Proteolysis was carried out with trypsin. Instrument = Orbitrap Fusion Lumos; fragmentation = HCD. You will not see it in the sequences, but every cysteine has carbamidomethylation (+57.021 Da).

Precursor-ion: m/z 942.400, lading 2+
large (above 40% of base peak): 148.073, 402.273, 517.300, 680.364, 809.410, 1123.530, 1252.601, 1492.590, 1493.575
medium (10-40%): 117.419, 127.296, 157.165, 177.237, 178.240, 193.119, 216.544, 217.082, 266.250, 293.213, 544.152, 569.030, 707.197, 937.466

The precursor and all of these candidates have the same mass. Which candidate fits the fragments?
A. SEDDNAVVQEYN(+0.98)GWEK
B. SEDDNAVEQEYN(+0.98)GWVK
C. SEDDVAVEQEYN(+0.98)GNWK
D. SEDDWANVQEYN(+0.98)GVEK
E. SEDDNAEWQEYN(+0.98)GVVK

Answer: E, SEDDNAEWQEYN(+0.98)GVVK.

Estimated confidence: 99%
Interpreted peaks: 517.300: y5, 402.273: y4, 680.364: y6, 809.410: y7, 1252.601: y10, 217.082: b2, 937.466: y8, 544.152: b5-NH3